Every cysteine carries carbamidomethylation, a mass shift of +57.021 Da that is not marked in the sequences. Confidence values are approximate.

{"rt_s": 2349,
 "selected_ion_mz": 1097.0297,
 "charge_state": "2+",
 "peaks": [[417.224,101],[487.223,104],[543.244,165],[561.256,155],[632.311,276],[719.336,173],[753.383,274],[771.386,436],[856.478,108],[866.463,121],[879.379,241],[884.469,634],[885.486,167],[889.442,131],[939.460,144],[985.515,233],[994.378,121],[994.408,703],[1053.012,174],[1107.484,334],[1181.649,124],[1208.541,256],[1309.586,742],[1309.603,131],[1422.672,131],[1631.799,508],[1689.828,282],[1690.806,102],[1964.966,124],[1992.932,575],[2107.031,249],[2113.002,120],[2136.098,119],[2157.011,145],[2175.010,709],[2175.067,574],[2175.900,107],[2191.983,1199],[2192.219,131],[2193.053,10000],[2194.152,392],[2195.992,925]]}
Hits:
* TVDTSGPIITTLDCSNTANGR (0.99)
Modifications: only the fixed ones
Calculated mass: 2192.0379 Da
Precursor mass error: +3.2 ppm
Explained intensity: 72%
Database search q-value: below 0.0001
Protein: Uncharacterized protein (D1632_01870, A0A3M7LDF6)
Precursor neutral mass: 2192.045 Da
Order not shown by the fragments: T1-V2, T4-S5, P7-I8, N16-T17, A18-R21
Fragment annotation: 417.22 is y4+, 632.31 is y6+ +NT, 719.34 is y7+ +S, 879.38 is y8+ +C, 994.41 is y9+ +D, 1107.48 is y10+ +L, 1208.54 is y11+ +T, 1309.59 is y12+ +T, 1422.67 is y13+ +I, 1689.83 is y16+ +GPI, 939.46 is y18++ +TS, 1992.93 is y19+ +D, 561.26 is b6+, 771.39 is b8+ +PI, 884.47 is b9+ +I, 985.52 is b10+ +T, 543.24 is b6-H2O+, 753.38 is b8-H2O+, 866.46 is b9-H2O+, 1181.65 is b12-H2O+, 856.48 is a9+, 2193.05 is precursor+

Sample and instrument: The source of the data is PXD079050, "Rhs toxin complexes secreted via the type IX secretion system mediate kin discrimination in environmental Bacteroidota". Sample: Chryseobacterium nematophagum. Sample conditions: material: culture supernatant (secreted proteins); time: overnight culture; extract: TCA precipitation. The digesting enzyme was trypsin. Instrument used: timsTOF HT.